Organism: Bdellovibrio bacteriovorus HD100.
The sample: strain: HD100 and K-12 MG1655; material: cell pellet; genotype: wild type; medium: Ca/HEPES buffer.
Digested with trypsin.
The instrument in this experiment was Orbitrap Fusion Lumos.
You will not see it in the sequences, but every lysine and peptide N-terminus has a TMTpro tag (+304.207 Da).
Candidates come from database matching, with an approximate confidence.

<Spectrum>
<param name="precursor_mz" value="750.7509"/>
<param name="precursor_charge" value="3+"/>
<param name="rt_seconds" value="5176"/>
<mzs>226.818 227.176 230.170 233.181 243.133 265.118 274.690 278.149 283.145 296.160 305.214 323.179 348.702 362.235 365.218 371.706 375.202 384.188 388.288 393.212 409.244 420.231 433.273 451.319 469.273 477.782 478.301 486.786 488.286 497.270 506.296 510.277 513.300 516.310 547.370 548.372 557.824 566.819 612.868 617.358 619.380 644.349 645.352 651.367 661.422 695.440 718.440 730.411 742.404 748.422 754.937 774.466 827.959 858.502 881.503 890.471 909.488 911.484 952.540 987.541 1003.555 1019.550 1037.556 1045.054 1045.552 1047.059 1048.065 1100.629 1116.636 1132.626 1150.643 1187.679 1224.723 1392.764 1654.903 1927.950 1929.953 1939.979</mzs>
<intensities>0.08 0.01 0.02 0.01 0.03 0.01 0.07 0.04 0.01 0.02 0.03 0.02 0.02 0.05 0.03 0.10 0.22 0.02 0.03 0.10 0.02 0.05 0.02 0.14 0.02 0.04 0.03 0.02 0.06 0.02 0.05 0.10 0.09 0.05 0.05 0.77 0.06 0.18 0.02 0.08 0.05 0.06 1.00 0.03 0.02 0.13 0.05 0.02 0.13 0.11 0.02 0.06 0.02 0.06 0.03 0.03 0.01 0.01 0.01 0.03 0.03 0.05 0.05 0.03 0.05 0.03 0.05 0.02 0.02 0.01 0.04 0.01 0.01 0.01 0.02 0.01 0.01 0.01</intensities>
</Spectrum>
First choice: GAYPFADFKEIIDR - almost certain
PTMs: only the fixed ones | Calculated mass: 2249.2341 Da | Matched intensity: 25% | Backbone bonds with an ion: 7 of 13 | Taxon: Bdellovibrio bacteriovorus | Residues whose order the peaks leave open: P4-A6, F8-K9, I11-R14
Fragment ions: {"tag ion": 305.21, "y5++": 323.18, "b1+": 362.24, "b2+": 433.27, "y4+": 516.31, "y7++": 612.87, "y5+": 645.35, "y11++": 827.96, "y12++": 909.49, "b6+": 911.48, "y7+": 1224.72, "y9-H2O+": 1392.76, "y11+": 1654.90}
Probable second peptide in the scan: GPGEPPPTLLEYFPK/3 at m/z 750.76, with y1+ 451.32, y2+ 548.37, y3+ 695.44, b5+ 742.40, y4+ 858.50, y5+ 987.54, b8+ 1037.56, y6+ 1100.63, b9+ 1150.64